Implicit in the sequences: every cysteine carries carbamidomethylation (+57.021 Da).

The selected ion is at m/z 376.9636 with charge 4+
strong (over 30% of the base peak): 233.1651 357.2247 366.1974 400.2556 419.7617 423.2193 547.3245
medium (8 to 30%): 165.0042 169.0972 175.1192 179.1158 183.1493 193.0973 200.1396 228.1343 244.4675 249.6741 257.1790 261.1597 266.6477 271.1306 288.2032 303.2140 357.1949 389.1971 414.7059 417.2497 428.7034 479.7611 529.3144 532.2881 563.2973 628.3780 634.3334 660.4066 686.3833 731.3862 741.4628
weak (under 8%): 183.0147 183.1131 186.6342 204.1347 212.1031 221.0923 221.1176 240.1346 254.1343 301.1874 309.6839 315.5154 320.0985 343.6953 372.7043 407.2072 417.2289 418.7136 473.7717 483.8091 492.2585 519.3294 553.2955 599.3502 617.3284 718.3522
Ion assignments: y7(2+) (366.1974); b5 (547.3245); y8(2+) (423.2193); internal-FL-CO (233.1651); b4 (400.2556); y6 (634.3334); y5 (563.2973); y7 (731.3862); internal-LN (228.1343); b6 (660.4066); b2 (200.1396); y9(2+) (479.7611); y7(3+) (244.4675); y8-NH3(2+) (414.7059); internal-FL (261.1597); b5-H2O (529.3144); internal-PA (169.0972); b2-NH3 (183.1131); a5 (519.3294); y4 (492.2585); y10(2+) (553.2955); b3 (301.1874); prec-NH3(4+) (372.7043); y2 (204.1347); internal-PAA (240.1346); internal-NP (212.1031)
Assignment: KATVFLNPAACKGK
Posterior probability: 99%
Mods: only the fixed ones; Molecular formula: C67H113N19O18S; Monoisotopic mass: 1503.8232 Da; Precursor error: +1.4 ppm; Bond coverage: 10 of 13; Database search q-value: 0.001; Protein: Acylglycerol kinase, mitochondrial (AGK, Q53H12); Position in protein: 62-75; Order not fixed by the main ion series: K1-A2, C11-K12, G13-K14

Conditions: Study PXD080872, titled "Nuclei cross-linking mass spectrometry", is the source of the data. Organism(s): Homo sapiens. Conditions of this sample: run type: fraction series; strain: HEK293; material: isolated nuclei; treatment: cross-linked with Azide-A-DSBSO; dose: 4 mM; extract: DBCO-enriched cross-linked peptides. Protein cleavage by trypsin. Run on Orbitrap Exploris 480, fragmented with HCD.